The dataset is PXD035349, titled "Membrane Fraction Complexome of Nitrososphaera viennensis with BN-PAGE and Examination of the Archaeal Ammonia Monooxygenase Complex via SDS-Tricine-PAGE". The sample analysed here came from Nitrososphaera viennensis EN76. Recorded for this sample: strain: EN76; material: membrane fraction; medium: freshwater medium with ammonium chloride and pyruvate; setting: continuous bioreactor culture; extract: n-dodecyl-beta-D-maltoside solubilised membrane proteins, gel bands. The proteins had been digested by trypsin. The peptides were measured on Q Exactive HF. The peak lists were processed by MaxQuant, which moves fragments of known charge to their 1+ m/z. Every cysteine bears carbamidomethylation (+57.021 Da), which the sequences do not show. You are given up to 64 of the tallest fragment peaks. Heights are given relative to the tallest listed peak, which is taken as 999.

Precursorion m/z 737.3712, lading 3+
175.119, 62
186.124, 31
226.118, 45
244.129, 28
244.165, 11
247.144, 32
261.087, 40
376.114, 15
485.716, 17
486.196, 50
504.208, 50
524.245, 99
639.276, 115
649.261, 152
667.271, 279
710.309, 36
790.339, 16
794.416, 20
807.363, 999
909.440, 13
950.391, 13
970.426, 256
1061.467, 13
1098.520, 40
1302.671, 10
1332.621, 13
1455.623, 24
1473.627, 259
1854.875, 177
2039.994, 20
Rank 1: GLGKPGRPDYPYDAASLNYR, 90%
Modified residues: none; Formula: C99H148N28O30; Calculated monoisotopic mass: 2209.0916 Da; Intensity explained: 11%; Protein: Putative succinate dehydrogenase/fumarate reductase (sdhC, A0A060HLL6); Location: 102-121; Species: Nitrososphaera viennensis
Annotation: 175.119 = y1; 794.416 = y7; 909.440 = y8; 1332.621 = y11; 1854.875 = y16; 2039.994 = y18; 247.144 = b6-NH3^2+